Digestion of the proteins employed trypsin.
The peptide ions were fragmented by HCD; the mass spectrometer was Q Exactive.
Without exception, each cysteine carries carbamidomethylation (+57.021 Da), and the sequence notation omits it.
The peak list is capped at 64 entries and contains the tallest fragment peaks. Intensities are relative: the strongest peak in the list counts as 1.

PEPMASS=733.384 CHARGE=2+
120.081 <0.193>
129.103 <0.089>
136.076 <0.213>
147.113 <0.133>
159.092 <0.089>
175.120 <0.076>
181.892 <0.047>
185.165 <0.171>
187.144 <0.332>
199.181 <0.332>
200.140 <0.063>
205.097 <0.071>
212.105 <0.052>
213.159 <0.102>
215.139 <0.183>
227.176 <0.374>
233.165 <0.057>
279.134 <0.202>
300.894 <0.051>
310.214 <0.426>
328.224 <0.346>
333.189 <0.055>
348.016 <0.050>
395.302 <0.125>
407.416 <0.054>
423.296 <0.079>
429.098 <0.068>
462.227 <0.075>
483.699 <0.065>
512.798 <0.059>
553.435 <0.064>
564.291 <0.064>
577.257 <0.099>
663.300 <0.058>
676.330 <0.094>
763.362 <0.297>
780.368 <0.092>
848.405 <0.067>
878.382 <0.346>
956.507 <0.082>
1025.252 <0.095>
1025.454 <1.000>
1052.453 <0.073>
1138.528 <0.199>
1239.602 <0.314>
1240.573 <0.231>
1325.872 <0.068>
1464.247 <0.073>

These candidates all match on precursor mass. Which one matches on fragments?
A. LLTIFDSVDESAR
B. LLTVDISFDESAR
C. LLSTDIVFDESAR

Answer: A

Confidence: secure
Explained peaks: y(1) (175.120) | y(3) (333.189) | y(4) (462.227) | y(5) (577.257) | y(6) (676.330) | y(7) (763.362) | y(8) (878.382) | y(9) (1025.454) | y(10) (1138.528) | y(11) (1239.602) | b(2) (227.176) | b(3) (328.224) | b(3)-H2O (310.214) | b(4)-H2O (423.296) | a(2) (199.181) | internal-LT-CO (187.144) | internal-LT (215.139) | imm. F (120.081)